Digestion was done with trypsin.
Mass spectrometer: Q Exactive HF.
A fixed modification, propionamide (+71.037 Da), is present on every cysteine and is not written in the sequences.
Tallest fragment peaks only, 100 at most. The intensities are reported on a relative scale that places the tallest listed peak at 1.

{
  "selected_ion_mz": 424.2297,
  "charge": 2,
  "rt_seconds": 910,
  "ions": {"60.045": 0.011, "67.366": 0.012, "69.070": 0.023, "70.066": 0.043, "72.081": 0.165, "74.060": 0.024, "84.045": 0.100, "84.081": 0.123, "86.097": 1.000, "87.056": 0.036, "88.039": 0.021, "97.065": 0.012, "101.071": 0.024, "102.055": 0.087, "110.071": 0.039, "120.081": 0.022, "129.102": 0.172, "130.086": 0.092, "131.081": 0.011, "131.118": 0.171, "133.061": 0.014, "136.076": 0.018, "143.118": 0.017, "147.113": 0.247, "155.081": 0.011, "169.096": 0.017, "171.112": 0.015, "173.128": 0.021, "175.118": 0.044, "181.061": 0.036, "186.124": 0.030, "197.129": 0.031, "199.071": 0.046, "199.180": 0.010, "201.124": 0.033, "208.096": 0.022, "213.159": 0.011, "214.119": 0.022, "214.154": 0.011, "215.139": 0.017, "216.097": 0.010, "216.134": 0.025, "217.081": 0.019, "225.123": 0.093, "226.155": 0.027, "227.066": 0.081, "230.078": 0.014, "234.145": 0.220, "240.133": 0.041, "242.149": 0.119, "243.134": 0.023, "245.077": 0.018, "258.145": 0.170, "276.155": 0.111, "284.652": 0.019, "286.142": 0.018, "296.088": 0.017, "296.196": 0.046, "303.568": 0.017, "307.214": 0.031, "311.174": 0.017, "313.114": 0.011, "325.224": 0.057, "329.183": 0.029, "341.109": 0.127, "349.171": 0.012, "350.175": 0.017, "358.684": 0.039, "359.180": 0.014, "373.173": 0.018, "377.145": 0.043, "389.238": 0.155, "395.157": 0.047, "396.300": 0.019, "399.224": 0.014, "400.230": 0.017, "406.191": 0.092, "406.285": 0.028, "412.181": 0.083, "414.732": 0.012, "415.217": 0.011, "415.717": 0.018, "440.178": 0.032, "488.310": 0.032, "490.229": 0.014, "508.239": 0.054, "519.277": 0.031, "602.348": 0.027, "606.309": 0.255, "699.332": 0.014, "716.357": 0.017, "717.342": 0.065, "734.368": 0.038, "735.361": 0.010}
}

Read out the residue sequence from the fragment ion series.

The 2+ precursor at m/z 424.2297 corresponds to a neutral mass of 846.445 Da.

We read the y series from the C-terminus, starting from water plus a proton (19.018):
y1 147.113: +128.095 = K
y2 234.145: +87.032 = S
y3 349.171: +115.026 = D
y4 406.191: +57.020 = G
y5 519.277: +113.086 = L/I
y6 606.309: +87.032 = S
y7 734.368: +128.059 = Q
Delta mass, final y ion to intact peptide (MH+): 113.08 = L/I

The b-ion series, read from the N-terminus, with a start of 1.007 (one proton):
b2 242.149: +241.142 = a gap that may be L/I + Q (this step gives no order)
b3 329.183: +87.034 = S

Sequence matched: IQSLGDSK (theoretical mass 846.445 Da). The ladders do not distinguish L from I.

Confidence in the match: 0.99
Fragment matches: 147.113 is y1+; 234.145 is y2+; 349.171 is y3+; 406.191 is y4+; 519.277 is y5+; 606.309 is y6+; 734.368 is y7+; 242.149 is b2+; 329.183 is b3+; 129.102 is y1-H2O+; 130.086 is y1-NH3+; 216.134 is y2-H2O+; 716.357 is y7-H2O+; 717.342 is y7-NH3+; 358.684 is y7-H2O++; 225.123 is b2-NH3+; 311.174 is b3-H2O+; 214.154 is a2+; 415.717 is precursor-NH3++; 143.118 is internal LG-CO; 171.112 is internal LG; 173.128 is internal SL-CO; 201.124 is internal SL; 216.097 is internal QS; 240.133 is internal SLG-H2O; 258.145 is internal SLG; 286.142 is internal LGD; 373.173 is internal SLGD; 60.045 is imm S; 84.045 is imm Q-NH3; 84.081 is imm K-NH3; 86.097 is imm L/I; 88.039 is imm D; 101.071 is imm Q